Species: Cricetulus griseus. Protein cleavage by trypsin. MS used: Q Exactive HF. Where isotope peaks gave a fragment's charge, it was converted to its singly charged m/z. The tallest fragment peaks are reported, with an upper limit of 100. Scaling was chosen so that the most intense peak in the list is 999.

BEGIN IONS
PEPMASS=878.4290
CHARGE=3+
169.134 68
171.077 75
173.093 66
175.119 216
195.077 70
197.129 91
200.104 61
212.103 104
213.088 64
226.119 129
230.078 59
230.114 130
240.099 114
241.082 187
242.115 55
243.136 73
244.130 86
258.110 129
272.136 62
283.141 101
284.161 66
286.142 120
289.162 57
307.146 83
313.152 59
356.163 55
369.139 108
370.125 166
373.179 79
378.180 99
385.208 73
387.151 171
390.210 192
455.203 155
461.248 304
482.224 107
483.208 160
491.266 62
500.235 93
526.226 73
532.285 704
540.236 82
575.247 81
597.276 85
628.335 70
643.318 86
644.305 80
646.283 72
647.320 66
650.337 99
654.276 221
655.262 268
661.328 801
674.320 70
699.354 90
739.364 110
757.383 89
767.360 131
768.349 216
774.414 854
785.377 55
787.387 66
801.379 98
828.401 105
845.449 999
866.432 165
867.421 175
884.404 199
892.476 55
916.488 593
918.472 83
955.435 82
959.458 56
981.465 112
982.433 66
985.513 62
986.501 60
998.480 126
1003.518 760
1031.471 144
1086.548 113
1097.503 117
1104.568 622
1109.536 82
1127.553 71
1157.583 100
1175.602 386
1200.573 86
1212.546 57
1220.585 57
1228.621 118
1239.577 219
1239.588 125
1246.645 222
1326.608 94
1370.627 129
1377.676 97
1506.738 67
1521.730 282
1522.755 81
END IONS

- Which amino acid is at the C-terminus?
  The residue is arginine (R).

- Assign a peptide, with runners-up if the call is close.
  {"QEELGDLVDKEMAATSAAIEAATNR": "confident"}

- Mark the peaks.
  y_8+ = 845.449 | y_7+ = 774.414 | y_6+ = 661.328 | y_10+ = 1003.518 | y_5+ = 532.285 | y_11+ = 1104.568 | y_9+ = 916.488 | y_12+ = 1175.602 | y_4+ = 461.248 | b_6-NH3+ = 655.262 | y_13+ = 1246.645 | b_6-H2O+ = 654.276 | b_11-NH3+ = 1239.577 | y_1+ = 175.119 | b_7-NH3+ = 768.349 | y_3+ = 390.210 | b_2-NH3+ = 241.082 | b_3+ = 387.151 | b_3-NH3+ = 370.125 | b_8-H2O+ = 866.432 | b_4-NH3+ = 483.208 | b_7-H2O+ = 767.360 | a_2+ = 230.114 | b_12-NH3+ = 1370.627 | b_2+ = 258.110 | int. LGD = 286.142 | y_13-H2O+ = 1228.621 | b_2-H2O+ = 240.099 | y_11-H2O+ = 1086.548 | b_9-H2O+ = 981.465 | b_3-H2O+ = 369.139 | b_4-H2O+ = 482.224 | y_12-H2O+ = 1157.583 | y_14+ = 1377.676 | b_4+ = 500.235 | y_7-NH3+ = 757.383 | y_6-H2O+ = 643.318 | int. DK = 244.130 | b_5-NH3+ = 540.236 | y_6-NH3+ = 644.305 | int. EL = 243.136 | int. GDLV = 385.208 | b_10+ = 1127.553 | y_15+ = 1506.738 | int. AT = 173.093 | b_9-NH3+ = 982.433 | y_10-H2O+ = 985.513 | y_2-NH3+ = 272.136 | y_10-NH3+ = 986.501 | y_2+ = 289.162 | b_7+ = 785.377

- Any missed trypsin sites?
  1 altogether: after K10.

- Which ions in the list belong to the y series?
  y1, y2, y3, y4, y5, y6, y7, y8, y9, y10, y11, y12, y13, y14 and y15.